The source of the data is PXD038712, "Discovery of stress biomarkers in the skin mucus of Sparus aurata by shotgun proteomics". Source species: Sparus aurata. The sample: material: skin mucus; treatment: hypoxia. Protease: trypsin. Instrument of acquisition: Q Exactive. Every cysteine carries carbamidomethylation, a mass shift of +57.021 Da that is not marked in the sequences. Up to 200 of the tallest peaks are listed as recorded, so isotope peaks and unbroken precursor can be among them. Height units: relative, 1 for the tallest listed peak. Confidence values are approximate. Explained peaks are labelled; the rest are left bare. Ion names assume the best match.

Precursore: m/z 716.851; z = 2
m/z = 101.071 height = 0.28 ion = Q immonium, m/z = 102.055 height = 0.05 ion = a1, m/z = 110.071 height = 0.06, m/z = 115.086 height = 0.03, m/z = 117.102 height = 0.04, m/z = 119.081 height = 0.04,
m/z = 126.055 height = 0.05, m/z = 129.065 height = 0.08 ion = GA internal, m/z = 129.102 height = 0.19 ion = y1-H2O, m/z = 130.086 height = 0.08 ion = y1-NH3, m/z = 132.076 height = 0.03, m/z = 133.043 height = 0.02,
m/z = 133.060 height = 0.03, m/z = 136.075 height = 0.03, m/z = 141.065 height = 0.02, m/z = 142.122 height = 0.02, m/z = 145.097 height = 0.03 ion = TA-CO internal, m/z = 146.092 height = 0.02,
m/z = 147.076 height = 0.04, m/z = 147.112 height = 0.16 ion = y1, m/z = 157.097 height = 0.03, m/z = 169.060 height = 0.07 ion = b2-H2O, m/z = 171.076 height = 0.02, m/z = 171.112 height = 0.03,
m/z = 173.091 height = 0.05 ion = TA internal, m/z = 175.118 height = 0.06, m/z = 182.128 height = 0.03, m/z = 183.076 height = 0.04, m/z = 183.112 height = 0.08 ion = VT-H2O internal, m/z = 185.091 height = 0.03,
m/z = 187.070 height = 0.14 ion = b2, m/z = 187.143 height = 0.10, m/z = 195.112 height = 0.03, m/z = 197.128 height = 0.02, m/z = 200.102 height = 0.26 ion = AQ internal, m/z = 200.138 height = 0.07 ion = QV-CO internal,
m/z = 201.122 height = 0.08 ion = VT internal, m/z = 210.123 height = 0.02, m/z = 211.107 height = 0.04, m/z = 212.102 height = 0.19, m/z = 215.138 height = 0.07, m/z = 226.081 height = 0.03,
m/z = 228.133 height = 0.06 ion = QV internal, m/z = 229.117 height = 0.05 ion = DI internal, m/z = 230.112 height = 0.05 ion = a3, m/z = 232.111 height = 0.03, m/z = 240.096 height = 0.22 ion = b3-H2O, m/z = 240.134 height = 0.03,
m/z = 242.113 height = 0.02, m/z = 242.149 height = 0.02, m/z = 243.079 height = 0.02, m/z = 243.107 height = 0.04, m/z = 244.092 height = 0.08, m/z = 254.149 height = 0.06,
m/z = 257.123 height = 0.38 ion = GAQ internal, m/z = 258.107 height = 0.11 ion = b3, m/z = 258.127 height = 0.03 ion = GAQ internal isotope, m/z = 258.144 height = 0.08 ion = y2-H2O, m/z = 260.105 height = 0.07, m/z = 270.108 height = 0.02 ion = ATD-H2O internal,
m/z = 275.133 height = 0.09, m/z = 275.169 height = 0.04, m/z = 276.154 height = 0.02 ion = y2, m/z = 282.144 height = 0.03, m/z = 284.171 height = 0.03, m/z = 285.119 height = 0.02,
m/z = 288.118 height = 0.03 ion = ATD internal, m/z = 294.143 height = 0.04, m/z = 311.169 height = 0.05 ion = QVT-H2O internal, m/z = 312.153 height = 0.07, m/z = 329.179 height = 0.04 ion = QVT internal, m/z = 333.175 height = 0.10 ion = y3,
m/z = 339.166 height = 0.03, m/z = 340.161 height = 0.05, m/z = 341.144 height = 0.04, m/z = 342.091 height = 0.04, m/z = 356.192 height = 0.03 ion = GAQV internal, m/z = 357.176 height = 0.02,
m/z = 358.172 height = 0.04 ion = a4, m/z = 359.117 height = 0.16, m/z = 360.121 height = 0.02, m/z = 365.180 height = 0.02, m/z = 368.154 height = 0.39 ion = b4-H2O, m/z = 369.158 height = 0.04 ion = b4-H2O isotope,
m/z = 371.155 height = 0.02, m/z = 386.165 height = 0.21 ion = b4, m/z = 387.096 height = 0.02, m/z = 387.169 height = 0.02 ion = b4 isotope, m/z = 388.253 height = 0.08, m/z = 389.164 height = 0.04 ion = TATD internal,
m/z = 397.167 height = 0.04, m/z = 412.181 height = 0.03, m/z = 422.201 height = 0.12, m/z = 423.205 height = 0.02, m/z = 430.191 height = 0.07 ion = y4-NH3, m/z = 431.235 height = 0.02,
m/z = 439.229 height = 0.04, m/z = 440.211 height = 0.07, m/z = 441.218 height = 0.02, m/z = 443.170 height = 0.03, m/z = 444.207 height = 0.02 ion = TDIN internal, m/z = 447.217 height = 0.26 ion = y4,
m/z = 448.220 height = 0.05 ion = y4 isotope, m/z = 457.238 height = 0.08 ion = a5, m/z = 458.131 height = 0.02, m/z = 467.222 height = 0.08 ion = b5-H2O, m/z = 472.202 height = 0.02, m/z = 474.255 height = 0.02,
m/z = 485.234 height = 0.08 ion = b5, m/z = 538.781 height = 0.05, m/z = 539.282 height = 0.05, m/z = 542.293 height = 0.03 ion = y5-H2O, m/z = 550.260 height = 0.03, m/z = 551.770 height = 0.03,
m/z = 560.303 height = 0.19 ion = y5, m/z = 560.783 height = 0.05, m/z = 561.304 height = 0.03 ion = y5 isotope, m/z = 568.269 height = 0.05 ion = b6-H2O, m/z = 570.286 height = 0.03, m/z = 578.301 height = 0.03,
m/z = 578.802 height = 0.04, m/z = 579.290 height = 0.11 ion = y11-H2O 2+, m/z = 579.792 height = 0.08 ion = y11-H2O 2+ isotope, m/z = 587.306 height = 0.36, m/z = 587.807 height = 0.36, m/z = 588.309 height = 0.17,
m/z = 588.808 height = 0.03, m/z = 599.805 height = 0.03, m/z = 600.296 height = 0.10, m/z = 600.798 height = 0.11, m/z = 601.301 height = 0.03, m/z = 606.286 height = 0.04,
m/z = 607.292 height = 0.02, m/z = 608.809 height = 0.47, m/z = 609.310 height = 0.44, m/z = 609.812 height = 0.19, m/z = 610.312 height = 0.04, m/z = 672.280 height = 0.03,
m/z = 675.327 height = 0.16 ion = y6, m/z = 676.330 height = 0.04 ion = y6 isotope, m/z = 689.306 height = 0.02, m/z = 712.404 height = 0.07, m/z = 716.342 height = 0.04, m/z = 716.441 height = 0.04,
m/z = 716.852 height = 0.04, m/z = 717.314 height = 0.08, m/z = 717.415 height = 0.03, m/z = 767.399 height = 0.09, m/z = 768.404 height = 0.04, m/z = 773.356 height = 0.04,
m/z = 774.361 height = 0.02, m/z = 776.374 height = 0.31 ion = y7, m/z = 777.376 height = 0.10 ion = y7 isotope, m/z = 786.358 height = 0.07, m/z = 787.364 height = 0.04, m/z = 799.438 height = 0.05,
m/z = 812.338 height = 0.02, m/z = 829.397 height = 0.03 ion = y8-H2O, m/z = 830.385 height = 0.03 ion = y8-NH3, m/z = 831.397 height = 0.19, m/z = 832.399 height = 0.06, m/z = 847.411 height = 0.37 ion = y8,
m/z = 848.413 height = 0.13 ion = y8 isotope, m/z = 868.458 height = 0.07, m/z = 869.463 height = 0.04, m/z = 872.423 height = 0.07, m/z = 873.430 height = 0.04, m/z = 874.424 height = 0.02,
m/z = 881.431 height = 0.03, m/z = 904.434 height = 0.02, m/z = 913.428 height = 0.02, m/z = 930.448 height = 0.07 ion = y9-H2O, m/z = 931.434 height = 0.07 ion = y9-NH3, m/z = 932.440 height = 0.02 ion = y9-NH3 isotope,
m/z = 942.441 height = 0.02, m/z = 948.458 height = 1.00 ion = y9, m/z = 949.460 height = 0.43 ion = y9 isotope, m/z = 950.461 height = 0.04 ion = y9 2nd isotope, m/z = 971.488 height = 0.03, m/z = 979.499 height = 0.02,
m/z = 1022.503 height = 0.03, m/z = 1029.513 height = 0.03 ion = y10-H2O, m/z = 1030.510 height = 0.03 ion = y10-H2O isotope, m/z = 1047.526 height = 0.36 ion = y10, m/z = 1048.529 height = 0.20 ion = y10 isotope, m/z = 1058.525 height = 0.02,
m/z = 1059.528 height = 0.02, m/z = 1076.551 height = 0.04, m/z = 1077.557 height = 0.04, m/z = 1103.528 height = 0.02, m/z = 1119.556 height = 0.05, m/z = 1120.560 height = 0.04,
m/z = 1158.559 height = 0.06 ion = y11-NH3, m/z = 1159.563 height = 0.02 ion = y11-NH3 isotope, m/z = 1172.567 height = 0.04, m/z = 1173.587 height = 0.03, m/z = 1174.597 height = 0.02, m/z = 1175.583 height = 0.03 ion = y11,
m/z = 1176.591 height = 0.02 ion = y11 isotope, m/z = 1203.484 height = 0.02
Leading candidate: EGAQVTATDINGEK (0.99)
Calculated mass: 1431.6842 Da; Matched intensity: 53%; Bond coverage: 12 of 13; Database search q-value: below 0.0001; Protein match: Dehydrogenase/reductase SDR family member 6 (BDH2, A0A671WXL2); Species: Sparus aurata; Precursor neutral mass: 1431.687 Da; Order not fixed by the main ion series: E1-G2